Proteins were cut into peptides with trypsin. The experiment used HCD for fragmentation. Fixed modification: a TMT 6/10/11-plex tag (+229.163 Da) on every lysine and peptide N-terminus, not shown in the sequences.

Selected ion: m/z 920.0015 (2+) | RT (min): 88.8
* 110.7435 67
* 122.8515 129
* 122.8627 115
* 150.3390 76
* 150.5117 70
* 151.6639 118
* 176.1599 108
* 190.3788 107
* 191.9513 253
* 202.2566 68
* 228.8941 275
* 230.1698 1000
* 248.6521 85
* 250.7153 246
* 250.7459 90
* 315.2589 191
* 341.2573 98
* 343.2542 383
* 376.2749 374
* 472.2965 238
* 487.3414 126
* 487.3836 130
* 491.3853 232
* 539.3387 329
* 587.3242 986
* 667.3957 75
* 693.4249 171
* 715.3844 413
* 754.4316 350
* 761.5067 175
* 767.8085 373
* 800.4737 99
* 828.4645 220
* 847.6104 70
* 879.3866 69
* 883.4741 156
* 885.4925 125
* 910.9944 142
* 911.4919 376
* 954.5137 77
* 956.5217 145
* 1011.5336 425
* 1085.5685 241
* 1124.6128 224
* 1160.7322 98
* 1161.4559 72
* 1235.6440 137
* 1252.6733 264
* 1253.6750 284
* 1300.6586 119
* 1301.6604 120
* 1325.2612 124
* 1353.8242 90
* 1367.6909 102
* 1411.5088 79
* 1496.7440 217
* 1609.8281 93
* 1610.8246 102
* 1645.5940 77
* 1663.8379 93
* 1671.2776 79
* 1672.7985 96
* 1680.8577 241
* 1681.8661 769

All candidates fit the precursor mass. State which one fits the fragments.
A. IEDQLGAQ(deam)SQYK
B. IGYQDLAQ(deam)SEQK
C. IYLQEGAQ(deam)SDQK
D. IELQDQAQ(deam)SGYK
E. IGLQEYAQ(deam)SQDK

(A)
Compare the matched b and y ions: 20 for A, 3 for B, 3 for C, 11 for D and 3 for E.

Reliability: near certain
Peak identities: {"intact tag": 230.1698, "a1": 315.2589, "b1": 343.2542, "y1": 376.2749, "b2": 472.2965, "y2": 539.3387, "b3": 587.3242, "y3": 667.3957, "b4": 715.3844, "y4": 754.4316, "a5": 800.4737, "b5": 828.4645, "y5": 883.4741, "b6": 885.4925, "p-H2O²⁺": 910.9944, "p-NH3²⁺": 911.4919, "y6": 954.5137, "b7": 956.5217, "y7": 1011.5336, "b8": 1085.5685, "y8": 1124.6128, "y9-NH3": 1235.6440, "y9": 1252.6733, "y9 M+1": 1253.6750, "b10": 1300.6586, "b10 M+1": 1301.6604, "y10": 1367.6909, "y11": 1496.7440}